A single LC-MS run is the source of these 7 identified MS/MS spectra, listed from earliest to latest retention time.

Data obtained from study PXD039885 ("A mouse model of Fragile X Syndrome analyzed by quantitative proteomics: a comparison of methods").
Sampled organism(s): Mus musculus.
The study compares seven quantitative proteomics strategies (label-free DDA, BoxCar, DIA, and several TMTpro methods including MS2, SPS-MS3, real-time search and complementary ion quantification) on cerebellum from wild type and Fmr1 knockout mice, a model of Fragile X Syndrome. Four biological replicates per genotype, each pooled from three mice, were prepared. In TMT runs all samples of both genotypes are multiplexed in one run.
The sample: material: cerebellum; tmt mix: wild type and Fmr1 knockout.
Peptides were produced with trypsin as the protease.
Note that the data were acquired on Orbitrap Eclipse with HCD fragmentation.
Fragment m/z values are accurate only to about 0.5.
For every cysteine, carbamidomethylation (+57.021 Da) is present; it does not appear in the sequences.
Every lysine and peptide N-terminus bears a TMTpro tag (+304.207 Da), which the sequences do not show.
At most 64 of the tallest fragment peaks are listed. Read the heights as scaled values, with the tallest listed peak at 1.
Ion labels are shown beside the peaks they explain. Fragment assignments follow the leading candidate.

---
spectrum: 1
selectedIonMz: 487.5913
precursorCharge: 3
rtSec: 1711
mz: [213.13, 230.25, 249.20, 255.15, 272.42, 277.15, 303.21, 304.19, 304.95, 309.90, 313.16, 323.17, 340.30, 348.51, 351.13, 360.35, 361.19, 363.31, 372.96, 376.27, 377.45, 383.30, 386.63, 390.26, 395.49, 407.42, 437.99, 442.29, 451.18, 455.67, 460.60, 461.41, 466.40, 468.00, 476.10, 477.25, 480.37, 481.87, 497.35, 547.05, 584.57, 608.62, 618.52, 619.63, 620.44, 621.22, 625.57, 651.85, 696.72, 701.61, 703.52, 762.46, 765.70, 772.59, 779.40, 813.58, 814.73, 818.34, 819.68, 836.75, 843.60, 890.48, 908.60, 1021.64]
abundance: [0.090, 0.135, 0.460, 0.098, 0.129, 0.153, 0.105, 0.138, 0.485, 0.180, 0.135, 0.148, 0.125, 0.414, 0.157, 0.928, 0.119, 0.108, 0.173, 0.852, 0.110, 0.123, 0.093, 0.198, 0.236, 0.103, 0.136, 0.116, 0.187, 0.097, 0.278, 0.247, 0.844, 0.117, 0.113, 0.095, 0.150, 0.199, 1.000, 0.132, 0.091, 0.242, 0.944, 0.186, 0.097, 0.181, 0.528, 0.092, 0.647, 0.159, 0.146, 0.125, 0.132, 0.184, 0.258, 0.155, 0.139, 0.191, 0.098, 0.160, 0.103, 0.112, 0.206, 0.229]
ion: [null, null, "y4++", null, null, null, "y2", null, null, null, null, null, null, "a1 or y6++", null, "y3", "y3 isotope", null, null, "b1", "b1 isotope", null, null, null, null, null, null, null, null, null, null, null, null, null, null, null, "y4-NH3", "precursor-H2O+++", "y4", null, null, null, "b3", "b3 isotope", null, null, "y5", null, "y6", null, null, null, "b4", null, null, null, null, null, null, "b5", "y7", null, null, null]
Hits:
1. AIEM[Oxidation]AQHGQR, 99%
Mass error: -0.4 ppm
Stretches of unproven order: I2-E3, Q9-R10

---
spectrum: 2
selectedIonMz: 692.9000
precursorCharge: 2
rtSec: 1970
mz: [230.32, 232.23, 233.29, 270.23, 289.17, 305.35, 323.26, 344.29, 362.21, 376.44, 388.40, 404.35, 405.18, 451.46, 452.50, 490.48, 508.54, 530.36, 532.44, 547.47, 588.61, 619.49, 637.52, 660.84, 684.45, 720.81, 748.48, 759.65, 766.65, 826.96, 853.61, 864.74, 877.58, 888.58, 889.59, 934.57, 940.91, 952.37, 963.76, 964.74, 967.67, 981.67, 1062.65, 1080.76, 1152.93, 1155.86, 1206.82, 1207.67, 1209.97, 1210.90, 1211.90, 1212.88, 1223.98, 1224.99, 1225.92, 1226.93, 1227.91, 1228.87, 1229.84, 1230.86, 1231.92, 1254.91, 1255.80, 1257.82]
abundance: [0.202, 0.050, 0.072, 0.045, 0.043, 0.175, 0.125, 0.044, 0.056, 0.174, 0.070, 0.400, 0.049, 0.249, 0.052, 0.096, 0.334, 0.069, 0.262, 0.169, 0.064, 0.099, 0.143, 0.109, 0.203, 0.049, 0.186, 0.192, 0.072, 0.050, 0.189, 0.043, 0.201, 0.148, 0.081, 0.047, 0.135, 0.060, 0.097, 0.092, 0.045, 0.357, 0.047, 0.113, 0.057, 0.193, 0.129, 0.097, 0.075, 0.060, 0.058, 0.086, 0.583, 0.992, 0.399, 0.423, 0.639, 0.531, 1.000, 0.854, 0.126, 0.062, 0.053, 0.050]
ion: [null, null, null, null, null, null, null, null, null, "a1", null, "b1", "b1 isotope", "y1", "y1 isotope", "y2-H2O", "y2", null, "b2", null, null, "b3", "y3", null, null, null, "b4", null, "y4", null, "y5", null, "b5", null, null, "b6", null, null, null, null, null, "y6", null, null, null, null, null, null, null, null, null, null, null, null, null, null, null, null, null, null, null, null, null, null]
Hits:
1. VQSEEGK, 99%
Mass error: -0.0 ppm
Stretches of unproven order: none

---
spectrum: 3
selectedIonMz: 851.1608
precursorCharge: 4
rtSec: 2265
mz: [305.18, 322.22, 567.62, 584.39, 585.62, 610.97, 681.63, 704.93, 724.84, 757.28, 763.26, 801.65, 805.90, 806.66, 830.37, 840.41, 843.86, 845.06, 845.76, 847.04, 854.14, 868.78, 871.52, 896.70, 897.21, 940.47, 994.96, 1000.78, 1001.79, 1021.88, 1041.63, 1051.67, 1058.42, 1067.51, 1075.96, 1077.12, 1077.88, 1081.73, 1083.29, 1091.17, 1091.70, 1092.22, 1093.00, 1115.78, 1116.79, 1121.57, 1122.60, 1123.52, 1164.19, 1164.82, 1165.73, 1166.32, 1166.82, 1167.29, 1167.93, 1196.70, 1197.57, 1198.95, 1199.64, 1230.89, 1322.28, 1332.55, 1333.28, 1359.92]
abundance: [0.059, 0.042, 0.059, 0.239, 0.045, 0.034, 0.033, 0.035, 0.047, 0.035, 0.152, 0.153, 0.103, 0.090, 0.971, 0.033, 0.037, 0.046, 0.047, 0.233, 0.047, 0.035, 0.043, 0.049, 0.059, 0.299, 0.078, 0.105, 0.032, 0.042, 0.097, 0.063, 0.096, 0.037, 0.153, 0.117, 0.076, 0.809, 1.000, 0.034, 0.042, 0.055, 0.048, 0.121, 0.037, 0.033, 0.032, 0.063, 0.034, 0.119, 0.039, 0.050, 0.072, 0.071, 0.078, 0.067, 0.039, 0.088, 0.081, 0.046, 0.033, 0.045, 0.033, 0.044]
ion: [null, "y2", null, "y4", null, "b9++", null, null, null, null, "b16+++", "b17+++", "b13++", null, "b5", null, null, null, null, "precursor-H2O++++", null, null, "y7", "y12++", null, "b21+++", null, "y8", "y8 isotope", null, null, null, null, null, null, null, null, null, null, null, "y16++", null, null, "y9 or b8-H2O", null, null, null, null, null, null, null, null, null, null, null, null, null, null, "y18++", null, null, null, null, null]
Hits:
1. RSPQGSSESTSSDKEDDEATDYVFR, 99%
Mass error: -0.3 ppm
Stretches of unproven order: R1-G5, E8-S9, T10-D13, K14-D16, A19-D21, Y22-V23, F24-R25

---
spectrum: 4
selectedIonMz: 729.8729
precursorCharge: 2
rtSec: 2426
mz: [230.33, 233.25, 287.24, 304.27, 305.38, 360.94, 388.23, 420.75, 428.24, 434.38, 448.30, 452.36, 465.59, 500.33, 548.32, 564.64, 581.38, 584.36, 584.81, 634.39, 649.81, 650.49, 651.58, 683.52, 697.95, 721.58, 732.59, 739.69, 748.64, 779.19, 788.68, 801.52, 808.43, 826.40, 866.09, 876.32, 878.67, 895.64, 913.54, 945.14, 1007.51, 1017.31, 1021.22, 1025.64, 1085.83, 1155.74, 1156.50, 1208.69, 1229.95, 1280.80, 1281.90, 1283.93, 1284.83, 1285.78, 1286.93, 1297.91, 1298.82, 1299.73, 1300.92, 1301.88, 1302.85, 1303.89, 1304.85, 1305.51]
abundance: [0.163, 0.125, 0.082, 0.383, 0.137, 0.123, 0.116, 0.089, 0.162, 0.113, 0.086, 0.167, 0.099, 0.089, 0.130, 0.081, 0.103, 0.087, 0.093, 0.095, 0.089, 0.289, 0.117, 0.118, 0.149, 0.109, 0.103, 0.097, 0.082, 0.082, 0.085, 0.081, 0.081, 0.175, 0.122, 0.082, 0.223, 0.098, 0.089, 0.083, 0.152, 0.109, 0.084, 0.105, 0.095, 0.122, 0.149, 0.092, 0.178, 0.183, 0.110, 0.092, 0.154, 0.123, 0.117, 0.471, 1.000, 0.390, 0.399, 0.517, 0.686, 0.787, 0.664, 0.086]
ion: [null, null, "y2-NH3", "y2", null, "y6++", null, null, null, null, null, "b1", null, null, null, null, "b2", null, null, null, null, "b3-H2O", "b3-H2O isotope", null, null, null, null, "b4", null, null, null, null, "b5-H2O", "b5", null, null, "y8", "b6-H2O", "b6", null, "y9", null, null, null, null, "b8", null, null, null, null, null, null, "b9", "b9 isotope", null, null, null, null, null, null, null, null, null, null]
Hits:
1. FESASSIEER, 99%
Mass error: -0.7 ppm
Stretches of unproven order: S3-A4, I7-E8

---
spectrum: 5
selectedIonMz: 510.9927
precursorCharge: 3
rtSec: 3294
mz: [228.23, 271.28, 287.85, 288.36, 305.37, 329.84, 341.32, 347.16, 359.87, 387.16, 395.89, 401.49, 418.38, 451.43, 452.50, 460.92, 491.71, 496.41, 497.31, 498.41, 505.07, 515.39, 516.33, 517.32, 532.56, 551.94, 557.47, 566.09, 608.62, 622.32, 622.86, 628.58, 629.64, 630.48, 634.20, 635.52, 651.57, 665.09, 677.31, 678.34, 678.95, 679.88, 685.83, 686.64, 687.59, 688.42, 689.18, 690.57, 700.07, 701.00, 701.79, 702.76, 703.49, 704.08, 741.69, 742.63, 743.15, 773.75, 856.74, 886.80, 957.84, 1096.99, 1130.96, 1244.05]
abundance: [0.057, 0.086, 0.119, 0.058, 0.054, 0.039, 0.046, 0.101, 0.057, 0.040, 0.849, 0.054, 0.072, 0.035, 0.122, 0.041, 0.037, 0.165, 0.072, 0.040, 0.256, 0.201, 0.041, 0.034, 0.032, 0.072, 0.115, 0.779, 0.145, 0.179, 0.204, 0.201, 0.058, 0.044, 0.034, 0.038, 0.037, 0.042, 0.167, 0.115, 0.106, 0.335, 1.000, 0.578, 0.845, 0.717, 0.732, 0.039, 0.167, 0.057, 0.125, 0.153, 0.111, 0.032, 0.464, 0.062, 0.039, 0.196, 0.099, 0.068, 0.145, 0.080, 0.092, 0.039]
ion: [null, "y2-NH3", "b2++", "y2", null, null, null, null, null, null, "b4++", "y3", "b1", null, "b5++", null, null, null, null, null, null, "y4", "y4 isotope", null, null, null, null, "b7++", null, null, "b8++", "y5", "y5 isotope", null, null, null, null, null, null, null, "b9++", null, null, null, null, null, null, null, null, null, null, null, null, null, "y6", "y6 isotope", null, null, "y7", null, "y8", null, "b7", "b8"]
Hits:
1. LRTDLLNIIR, 99%
Mass error: -1.0 ppm
Stretches of unproven order: none

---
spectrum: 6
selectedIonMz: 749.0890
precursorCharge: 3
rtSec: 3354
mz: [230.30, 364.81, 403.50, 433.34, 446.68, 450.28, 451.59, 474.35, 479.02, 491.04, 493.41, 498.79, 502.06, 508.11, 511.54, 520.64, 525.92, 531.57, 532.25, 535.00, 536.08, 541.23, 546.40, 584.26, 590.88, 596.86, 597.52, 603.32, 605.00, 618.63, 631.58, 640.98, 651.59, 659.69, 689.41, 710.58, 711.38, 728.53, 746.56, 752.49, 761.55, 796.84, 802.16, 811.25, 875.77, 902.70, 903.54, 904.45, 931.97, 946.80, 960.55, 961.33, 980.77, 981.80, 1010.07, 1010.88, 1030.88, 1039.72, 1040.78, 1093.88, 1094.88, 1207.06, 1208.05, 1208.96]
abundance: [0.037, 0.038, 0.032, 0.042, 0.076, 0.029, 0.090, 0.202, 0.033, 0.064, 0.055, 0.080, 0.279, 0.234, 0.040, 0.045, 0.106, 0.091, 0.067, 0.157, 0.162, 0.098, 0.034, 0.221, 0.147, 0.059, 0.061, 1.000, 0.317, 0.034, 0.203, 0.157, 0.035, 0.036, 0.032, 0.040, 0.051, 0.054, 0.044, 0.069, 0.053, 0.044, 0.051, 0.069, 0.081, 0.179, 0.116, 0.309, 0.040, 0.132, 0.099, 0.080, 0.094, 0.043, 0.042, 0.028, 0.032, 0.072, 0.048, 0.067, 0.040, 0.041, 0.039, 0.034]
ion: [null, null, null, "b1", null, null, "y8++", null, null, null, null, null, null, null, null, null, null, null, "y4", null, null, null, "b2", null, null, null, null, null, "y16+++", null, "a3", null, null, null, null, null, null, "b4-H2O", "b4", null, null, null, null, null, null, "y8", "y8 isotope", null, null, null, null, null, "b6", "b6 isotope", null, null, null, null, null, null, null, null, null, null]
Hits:
1. QLLSYALIHPATTLEDR, 99%
Mass error: +0.6 ppm
Stretches of unproven order: L3-S4, Y5-A6, L7-H9, P10-T13, L14-R17

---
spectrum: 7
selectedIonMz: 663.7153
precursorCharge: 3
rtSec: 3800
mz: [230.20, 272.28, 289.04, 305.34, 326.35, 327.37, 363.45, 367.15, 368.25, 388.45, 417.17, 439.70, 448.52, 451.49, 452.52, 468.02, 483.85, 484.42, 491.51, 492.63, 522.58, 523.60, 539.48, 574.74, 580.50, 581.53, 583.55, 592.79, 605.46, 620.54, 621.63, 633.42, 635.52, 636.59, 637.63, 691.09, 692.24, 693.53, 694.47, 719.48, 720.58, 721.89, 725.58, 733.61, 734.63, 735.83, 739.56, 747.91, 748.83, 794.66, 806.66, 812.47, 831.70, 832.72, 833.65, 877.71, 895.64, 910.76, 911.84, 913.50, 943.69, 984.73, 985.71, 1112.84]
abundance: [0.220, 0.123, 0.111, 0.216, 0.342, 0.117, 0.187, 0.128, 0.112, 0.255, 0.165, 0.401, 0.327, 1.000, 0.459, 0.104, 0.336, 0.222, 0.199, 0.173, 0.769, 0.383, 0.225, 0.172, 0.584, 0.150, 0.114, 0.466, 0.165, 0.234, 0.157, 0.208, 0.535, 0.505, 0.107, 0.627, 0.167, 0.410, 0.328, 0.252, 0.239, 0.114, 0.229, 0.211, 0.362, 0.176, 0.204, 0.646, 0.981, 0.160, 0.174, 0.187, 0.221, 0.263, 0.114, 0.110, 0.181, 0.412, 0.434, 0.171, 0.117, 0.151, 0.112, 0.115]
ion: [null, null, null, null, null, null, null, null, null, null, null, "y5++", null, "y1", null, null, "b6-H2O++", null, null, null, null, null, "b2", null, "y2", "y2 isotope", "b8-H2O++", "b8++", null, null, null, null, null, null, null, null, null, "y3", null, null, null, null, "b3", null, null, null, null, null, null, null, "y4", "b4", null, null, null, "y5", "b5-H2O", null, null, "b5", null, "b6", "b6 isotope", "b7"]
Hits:
1. FSWSTAQAILEK, 99%
Mass error: +0.6 ppm
Stretches of unproven order: F1-S2